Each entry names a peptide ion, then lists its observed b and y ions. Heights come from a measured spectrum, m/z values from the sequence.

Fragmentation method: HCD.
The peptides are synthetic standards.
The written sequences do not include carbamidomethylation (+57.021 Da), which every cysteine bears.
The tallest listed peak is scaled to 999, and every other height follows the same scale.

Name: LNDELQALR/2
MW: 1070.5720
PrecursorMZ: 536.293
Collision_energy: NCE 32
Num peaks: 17
175.119 271 y1
228.134 407 b2
244.153 2 y4^2
288.203 150 y2
300.695 14 y5^2
343.161 207 b3
359.240 468 y3
422.730 5 y7^2
472.204 103 b4
479.751 15 y8^2
487.299 764 y4
585.288 11 b5
600.383 768 y5
729.425 390 y6
784.384 6 b7
844.452 999 y7
958.495 497 y8

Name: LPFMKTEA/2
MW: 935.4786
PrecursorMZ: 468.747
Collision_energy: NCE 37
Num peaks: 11
211.144 276 b2
219.098 48 y2
320.145 286 y3
358.213 58 b3
363.678 12 y6^2
412.205 541 y7^2
448.240 999 y4
489.253 13 b4
579.281 774 y5
726.349 750 y6
823.402 105 y7

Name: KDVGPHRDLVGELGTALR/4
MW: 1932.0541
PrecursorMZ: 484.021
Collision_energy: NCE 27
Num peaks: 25
175.119 130 y1
230.648 41 y4^2
244.129 19 b2
259.158 22 y5^2
288.203 127 y2
315.700 44 y6^2
359.240 213 y3
373.209 36 b10^3
392.216 29 b11^3
435.230 257 b12^3
453.233 19 b8^2
460.288 151 y4
472.925 66 b13^3
491.932 37 b14^3
509.775 105 b9^2
517.309 643 y5
559.309 149 b10^2
572.322 25 y11^2
587.820 166 b11^2
602.327 59 y17^3
630.393 80 y6
634.331 37 b6
652.341 999 b12^2
708.883 119 b13^2
737.394 82 b14^2

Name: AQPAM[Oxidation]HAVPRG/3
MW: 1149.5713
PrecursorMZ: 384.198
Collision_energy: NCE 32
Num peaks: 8
200.103 412 b2
318.682 522 y6^2
329.193 470 y3
427.719 392 y8^2
428.262 499 y4
476.245 344 y9^2
499.299 999 y5
636.358 749 y6

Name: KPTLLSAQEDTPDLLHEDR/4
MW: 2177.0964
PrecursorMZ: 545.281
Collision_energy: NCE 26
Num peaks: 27
175.119 122 y1
226.155 42 b2
278.627 42 y4^2
290.146 102 y2
320.705 24 b6^2
332.170 84 y8^3
391.711 84 y6^2
419.188 93 y3
420.253 38 b8^2
440.287 171 b4
449.225 87 y7^2
489.895 48 y12^3
497.751 999 y8^2
542.288 43 b10^2
548.275 569 y9^2
553.371 358 b5
556.247 290 y4
605.789 672 y10^2
640.403 451 b6
669.331 185 y5
670.310 759 y11^2
711.440 490 b7
734.339 140 y12^2
782.416 86 y6
839.499 195 b8
897.442 37 y7
994.495 228 y8

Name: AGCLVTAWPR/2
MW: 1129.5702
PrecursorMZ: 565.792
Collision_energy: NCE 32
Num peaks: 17
129.066 39 b2
175.119 95 y1
272.172 229 y2
289.096 560 b3
402.181 143 b4
458.251 173 y3
501.249 38 b5
501.763 14 y8^2
529.288 210 y4
602.297 14 b6
630.336 999 y5
673.334 13 b7
729.404 836 y6
842.488 436 y7
859.413 6 b8
1002.519 28 y8
1059.540 11 y9

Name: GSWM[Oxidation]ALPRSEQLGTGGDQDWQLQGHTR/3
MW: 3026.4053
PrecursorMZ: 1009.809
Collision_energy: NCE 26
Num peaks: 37
175.119 239 y1
276.167 316 y2
331.140 111 b3
413.226 176 y3
470.247 909 y4
478.175 143 b4
513.267 460 y8^2
549.213 282 b5
570.781 102 y9^2
598.306 999 y5
634.810 342 y10^2
662.297 386 b6
692.324 78 y11^2
711.390 720 y6
715.348 75 b13^2
720.834 99 y12^2
749.345 255 y13^2
799.869 190 y14^2
828.380 260 y15^2
839.448 436 y7
880.407 103 b17^2
884.922 189 y16^2
1001.950 271 b19^2
1025.528 501 y8
1094.990 124 b20^2
1131.525 176 b10
1140.554 299 y9
1183.565 714 y21^2
1240.107 178 y22^2
1259.584 138 b11
1268.613 152 y10
1275.626 197 y23^2
1372.668 239 b12
1429.689 134 b13
1497.683 202 y13
1587.758 99 b15
1655.752 117 y15

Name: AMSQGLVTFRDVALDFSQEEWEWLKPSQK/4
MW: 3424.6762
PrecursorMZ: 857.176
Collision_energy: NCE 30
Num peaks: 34
147.113 178 y1
203.085 420 b2
234.150 30 y6^3
275.171 50 y2
290.117 101 b3
362.203 109 y3
443.761 46 y7^2
459.256 999 y4
587.351 400 y5
601.322 108 y9^2
665.843 61 y10^2
687.349 41 b7
700.435 217 y6
730.364 111 y11^2
794.394 50 y12^2
802.909 46 b15^2
837.910 85 y13^2
876.443 46 b16^2
886.515 228 y7
911.444 95 y14^2
913.785 73 y22^3
946.808 53 y23^3
984.503 67 y24^3
1003.510 247 y25^3
1015.557 275 y8
1025.500 44 y16^2
1061.018 67 y17^2
1075.207 47 y27^3
1091.567 55 b10
1201.636 203 y9
1330.679 132 y10
1459.722 81 y11
1587.780 40 y12
1674.812 31 y13

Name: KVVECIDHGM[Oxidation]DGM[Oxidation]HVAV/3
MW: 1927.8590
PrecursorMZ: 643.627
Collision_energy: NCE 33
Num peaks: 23
118.086 807 y1
189.123 807 y2
228.171 581 b2
288.192 124 y3
327.239 304 b3
425.251 300 y4
456.282 104 b4
491.245 279 b8^2
519.755 129 b9^2
543.229 68 y10^2
593.273 152 b10^2
616.312 179 b5
650.787 270 b11^2
657.284 123 y12^2
679.297 693 b12^2
729.396 85 b6
737.300 86 y13^2
752.815 999 b13^2
801.821 177 y14^2
821.345 676 b14^2
844.423 370 b7
851.355 273 y15^2
948.391 83 y9

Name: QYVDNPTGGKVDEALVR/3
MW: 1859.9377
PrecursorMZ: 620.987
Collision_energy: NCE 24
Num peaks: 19
175.119 19 y1
292.129 29 b2
387.271 8 y3
391.198 6 b3
458.309 19 y4
465.274 6 y8^2
493.785 7 y9^2
506.225 5 b4
522.296 48 y10^2
572.820 57 y11^2
587.351 26 y5
621.346 999 y12^2
678.367 154 y13^2
702.378 50 y6
735.881 292 y14^2
785.415 697 y15^2
801.446 43 y7
866.947 47 y16^2
1043.584 11 y10

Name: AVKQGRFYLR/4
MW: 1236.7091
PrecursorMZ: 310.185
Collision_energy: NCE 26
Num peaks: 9
171.113 29 b2
175.119 332 y1
288.203 162 y2
356.542 212 y8^3
389.565 270 y9^3
406.232 256 y6^2
470.262 999 y7^2
534.309 606 y8^2
598.335 33 y4

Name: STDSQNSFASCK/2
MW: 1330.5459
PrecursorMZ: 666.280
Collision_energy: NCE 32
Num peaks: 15
147.113 188 y1
189.087 529 b2
304.114 308 b3
307.143 448 y2
391.146 173 b4
394.175 791 y3
465.213 644 y4
519.205 53 b5
612.281 375 y5
633.247 69 b6
699.313 585 y6
813.356 999 y7
941.415 272 y8
1028.447 552 y9
1143.474 731 y10

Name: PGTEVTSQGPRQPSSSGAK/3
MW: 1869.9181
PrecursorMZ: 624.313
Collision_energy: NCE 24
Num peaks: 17
147.113 54 y1
155.081 282 b2
256.129 207 b3
385.172 330 b4
484.240 219 b5
507.770 49 y10^2
536.281 119 y11^2
585.288 58 b6
600.310 90 y12^2
633.320 42 y7
643.826 338 y13^2
694.350 974 y14^2
743.884 887 y15^2
808.405 439 y16^2
858.929 765 y17^2
862.914 92 b18^2
887.440 999 y18^2